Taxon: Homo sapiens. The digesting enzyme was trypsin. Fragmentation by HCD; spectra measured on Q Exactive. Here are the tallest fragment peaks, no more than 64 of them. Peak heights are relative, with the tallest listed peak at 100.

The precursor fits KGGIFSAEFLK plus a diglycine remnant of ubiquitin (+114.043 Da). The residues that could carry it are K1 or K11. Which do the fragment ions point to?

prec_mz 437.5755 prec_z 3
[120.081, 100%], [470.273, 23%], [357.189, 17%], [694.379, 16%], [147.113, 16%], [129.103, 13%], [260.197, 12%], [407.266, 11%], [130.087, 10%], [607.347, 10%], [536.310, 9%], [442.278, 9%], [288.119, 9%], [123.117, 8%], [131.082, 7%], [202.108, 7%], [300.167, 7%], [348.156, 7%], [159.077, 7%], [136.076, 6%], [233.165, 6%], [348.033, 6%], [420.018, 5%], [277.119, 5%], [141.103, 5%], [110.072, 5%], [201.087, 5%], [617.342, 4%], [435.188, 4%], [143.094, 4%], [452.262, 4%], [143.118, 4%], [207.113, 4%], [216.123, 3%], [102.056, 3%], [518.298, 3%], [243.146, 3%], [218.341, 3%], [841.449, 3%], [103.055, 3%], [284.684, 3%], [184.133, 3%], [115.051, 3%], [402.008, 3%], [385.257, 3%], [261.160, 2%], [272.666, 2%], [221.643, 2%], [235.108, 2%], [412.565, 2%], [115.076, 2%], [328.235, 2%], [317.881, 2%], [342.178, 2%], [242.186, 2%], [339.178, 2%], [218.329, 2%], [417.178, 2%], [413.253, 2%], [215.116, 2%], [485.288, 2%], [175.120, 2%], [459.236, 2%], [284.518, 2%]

A fit to b3 at 357.189, b4 at 470.273 and y6 at 694.379 is obtained with K1 and not with K11. Modification site K1, peptide K[+114.0429]GGIFSAEFLK.

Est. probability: 0.99
Peak assignments:
ion	m/z
immonium E	102.056
int(GG)	115.051
immonium F	120.081
y1-H2O	129.103
y1-NH3	130.087
int(SA-CO)	131.082
y1	147.113
int(SA)	159.077
int(AE)	201.087
int(FS-CO)	207.113
int(IF-CO)	233.165
int(FS)	235.108
y2-H2O	242.186
y2	260.197
int(IF)	261.160
int(EF)	277.119
int(SAE)	288.119
b2	300.167
b3-H2O	339.178
int(AEF)	348.156
b3	357.189
y3	407.266
int(FSAE)	435.188
a4	442.278
b4-H2O	452.262
b4	470.273
y4-H2O	518.298
y4	536.310
y5	607.347
b5	617.342
y6	694.379
y7	841.449